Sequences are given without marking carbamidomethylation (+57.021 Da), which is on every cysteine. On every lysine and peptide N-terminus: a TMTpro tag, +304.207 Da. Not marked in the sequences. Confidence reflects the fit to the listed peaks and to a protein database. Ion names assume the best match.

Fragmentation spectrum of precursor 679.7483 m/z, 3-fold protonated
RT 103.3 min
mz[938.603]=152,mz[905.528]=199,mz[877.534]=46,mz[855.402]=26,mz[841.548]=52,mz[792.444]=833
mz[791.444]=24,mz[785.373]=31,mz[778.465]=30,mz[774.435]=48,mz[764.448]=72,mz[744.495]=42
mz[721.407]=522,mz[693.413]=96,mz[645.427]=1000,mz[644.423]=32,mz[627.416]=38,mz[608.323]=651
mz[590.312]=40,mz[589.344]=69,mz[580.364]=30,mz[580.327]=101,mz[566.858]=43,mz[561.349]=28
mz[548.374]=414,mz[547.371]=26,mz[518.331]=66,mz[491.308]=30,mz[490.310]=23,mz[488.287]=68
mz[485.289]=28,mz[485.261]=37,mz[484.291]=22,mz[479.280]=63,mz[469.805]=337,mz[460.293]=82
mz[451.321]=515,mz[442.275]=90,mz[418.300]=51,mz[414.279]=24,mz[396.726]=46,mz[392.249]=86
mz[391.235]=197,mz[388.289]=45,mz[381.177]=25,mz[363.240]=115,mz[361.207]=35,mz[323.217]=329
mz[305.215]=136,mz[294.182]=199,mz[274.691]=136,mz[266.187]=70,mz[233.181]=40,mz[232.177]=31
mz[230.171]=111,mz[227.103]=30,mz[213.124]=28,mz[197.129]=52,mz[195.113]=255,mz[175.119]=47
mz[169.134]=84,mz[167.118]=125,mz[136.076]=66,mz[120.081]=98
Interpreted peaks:
451.321 → y1
548.374 → y2
274.691 → y2 2+
645.427 → y3
323.217 → y3 2+
744.495 → y4
841.548 → y5
938.603 → y6
469.805 → y6 2+
518.331 → y7 2+
566.858 → y8 2+
392.249 → b1
479.280 → b2
608.323 → b3
721.407 → b4
792.444 → b5
905.528 → b6
627.416 → y3-H2O
590.312 → b3-H2O
774.435 → b5-H2O
580.327 → a3
693.413 → a4
764.448 → a5
877.534 → a6
167.118 → internal PP-CO
169.134 → internal PV-CO
195.113 → internal PP
197.129 → internal PV
294.182 → internal PPV
391.235 → internal PPPV
488.287 → internal PPPPV
305.215 → whole tag
Sequence: SSEIALPPPPVPPK, probability 0.99
Monoisotopic mass: 2036.2167 Da
Mass error: +3.1 ppm
Intensity explained: 83%
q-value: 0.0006
Precursor neutral mass: 2036.223 Da
Order not fixed by the main ion series: none

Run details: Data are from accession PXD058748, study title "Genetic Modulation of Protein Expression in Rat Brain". Material from Rattus norvegicus was analysed. Experimental condition: material: whole brain. The digest was prepared with trypsin. The instrument was Orbitrap Fusion, and the fragmentation method was HCD.